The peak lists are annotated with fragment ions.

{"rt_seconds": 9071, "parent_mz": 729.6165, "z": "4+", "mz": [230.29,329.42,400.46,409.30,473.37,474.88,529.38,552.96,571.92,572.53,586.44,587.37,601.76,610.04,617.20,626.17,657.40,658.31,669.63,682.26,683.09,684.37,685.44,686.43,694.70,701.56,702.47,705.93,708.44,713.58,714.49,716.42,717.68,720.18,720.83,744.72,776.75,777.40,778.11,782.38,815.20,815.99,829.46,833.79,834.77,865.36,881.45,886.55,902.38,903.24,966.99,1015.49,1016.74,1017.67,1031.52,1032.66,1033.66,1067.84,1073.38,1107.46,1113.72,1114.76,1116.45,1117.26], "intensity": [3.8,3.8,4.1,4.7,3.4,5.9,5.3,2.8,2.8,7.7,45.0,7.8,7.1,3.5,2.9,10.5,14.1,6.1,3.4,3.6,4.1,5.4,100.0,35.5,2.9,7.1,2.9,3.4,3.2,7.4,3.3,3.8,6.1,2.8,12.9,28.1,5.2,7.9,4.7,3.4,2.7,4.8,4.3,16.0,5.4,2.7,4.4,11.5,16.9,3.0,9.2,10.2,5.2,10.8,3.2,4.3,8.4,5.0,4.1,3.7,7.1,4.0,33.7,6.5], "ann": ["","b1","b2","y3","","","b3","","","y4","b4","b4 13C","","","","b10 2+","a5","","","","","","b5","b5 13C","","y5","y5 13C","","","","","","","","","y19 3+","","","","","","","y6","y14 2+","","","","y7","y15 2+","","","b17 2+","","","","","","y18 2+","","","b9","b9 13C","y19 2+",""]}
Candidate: (+229.16)-VAEGVPTTEHLLTGLMEGQEYSFR plus a sodium ion in place of a proton (+21.982 Da), site not determined (90%)
Protein's organism: Mus musculus

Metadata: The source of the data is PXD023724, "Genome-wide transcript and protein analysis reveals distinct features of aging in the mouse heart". The biological material was derived from Mus musculus. The digest was prepared with trypsin. Instrument: Orbitrap Fusion, CID. The fragment scans are low resolution (about ±0.5 m/z).